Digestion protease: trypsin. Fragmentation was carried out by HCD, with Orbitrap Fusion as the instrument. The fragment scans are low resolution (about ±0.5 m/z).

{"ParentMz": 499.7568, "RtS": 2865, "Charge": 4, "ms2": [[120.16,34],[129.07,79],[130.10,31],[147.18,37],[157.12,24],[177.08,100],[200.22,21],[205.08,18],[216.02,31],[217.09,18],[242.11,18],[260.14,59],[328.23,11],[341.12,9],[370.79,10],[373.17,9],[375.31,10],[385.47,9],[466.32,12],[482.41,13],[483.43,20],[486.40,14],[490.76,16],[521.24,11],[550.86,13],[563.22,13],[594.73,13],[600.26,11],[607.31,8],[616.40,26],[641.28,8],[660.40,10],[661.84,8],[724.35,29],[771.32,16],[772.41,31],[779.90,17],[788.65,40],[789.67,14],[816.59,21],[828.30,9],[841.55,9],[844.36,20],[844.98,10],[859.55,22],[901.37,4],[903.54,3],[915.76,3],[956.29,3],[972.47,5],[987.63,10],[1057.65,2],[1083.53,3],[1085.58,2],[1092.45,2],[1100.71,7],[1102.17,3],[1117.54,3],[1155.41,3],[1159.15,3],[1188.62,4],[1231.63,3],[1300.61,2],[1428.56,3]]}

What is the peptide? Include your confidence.
GFSQESEMLKDQIKDLK
ID confidence: firm

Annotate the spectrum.
- 120.16: F immonium
- 129.07: y1-H2O+
- 147.18: y1+
- 177.08: a2+
- 205.08: b2+
- 242.11: y2-H2O+
- 260.14: y2+
- 375.31: y3+
- 483.43: y12+++
- 521.24: a5+
- 550.86: y9++
- 607.31: y10-H2O++
- 616.40: y5+ or y10++
- 724.35: y12++
- 779.90: y13-H2O++
- 788.65: y13++
- 841.55: y7-H2O+
- 859.55: y7+
- 987.63: y8+
- 1100.71: y9+
- 1231.63: y10+

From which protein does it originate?
LOC100037176 protein (LOC100037176, A2VD69), residues 562 to 578.